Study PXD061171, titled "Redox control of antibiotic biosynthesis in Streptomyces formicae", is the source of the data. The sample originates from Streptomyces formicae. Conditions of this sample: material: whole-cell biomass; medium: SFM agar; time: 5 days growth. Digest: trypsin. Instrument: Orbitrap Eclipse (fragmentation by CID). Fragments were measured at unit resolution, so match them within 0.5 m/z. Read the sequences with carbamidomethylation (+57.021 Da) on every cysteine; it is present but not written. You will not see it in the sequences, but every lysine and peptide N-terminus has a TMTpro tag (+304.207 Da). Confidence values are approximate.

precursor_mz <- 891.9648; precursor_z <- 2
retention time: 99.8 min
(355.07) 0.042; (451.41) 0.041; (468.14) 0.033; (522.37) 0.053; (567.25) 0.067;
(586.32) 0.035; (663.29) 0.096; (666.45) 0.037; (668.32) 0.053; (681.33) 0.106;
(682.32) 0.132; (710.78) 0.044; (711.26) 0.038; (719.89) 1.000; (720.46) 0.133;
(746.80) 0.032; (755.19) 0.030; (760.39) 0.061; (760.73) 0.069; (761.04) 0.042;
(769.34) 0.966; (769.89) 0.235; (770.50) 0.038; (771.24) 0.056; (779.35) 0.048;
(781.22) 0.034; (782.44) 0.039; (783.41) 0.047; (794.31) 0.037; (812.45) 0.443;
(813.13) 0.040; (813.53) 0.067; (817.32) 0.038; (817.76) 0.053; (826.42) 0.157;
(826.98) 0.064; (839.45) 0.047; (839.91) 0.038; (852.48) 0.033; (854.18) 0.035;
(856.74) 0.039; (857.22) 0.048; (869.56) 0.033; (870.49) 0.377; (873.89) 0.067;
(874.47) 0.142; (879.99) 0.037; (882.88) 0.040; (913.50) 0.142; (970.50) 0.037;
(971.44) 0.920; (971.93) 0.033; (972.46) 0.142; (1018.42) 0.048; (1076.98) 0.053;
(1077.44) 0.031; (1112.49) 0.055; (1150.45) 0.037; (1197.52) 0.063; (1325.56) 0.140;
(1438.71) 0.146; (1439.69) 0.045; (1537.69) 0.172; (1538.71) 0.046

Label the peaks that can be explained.
468.14 [b1], 586.32 [y5], 666.45 [b3-H2O], 812.45 [y7], 852.48 [b4-H2O], 870.49 [b4], 913.50 [y8], 971.44 [b5], 1197.52 [b7], 1325.56 [b8], 1438.71 [b9], 1439.69 [b9 iso1], 1537.69 [b10], 1538.71 [b10 iso1]

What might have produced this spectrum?
1. YDTWTPEQLVNL [99%]

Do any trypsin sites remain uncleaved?
No, none.

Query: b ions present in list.
b1, b4, b5, b7, b8, b9 and b10.

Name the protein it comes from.
D-alanyl-D-alanine carboxypeptidase (KY5_2768c, A0A291Q8D9), residues 176 to 187.